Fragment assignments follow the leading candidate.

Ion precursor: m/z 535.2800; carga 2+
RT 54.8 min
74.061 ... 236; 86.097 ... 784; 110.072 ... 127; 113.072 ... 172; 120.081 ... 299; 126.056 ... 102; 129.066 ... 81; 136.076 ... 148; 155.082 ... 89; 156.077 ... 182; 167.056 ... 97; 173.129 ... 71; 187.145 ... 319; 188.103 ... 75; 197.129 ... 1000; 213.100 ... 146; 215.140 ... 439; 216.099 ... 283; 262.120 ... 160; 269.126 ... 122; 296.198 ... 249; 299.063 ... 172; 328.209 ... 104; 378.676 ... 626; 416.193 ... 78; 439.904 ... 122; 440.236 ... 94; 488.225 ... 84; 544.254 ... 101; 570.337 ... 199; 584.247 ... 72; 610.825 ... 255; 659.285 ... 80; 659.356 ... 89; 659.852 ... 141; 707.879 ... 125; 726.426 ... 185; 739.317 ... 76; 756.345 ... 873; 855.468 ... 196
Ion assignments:
156.077 y1
213.100 y2
488.225 y4
756.345 y7
378.676 y7^2
215.140 b2
739.317 y7-NH3
197.129 b2-H2O
296.198 b3-H2O
187.145 a2
155.082 int(PG)
262.120 int(NF)
269.126 int(PGN)
416.193 int(PGNF)
544.254 int(PGNFQ)
74.061 imm. T
86.097 imm. L/I
110.072 imm. H
120.081 imm. F
Call: ITVPGNFQGH, confident, 99%
PTMs: none; Theoretical neutral mass: 1068.5352 Da; Precursor error: +9.5 ppm; Matched intensity: 68%; Cleavages seen: 5 of 9; Protein's organism: Homo sapiens; Neutral mass: 1068.545 Da; Residues the ladder does not order: I1-T2, P4-N6, F7-Q8

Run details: The sample was sourced from Homo sapiens. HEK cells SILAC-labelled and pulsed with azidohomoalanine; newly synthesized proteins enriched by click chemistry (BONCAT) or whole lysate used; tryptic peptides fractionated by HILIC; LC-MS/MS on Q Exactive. Sample details: material: cultured cells; fraction: HILIC fraction 09. How were the ions fragmented? By HCD.